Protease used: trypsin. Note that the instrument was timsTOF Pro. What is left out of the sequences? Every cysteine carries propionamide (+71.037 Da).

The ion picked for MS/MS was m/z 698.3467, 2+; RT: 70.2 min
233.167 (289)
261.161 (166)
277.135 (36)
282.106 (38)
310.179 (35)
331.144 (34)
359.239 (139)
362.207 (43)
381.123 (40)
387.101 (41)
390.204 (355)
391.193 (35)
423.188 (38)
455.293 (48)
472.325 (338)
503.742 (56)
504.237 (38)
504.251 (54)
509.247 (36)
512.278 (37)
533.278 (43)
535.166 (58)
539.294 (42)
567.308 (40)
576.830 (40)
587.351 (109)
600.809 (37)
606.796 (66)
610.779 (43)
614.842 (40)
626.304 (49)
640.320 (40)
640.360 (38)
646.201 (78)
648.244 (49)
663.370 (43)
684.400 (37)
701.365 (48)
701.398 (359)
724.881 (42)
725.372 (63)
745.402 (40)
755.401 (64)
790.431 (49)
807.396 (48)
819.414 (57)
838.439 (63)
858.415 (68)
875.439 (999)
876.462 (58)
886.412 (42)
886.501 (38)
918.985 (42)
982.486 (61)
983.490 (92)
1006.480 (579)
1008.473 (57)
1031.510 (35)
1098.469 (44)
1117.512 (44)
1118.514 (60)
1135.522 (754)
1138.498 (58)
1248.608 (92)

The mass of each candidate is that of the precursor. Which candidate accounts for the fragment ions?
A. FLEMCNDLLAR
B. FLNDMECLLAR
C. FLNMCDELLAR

FLEMCNDLLAR, listed as A. Matched b and y ions per candidate: 11 for A, 5 for B and 5 for C.

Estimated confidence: near certain, 99%
Interpreted peaks: 233.167 is a2 | 261.161 is b2 | 359.239 is y3 | 362.207 is a3 | 390.204 is b3 | 455.293 is y4-NH3 | 472.325 is y4 | 503.742 is y8²⁺ | 535.166 is int. MCND | 587.351 is y5 | 701.398 is y6 | 858.415 is y7-NH3 | 875.439 is y7 | 1006.480 is y8 | 1117.512 is y9-H2O | 1118.514 is y9-NH3 | 1135.522 is y9 | 1248.608 is y10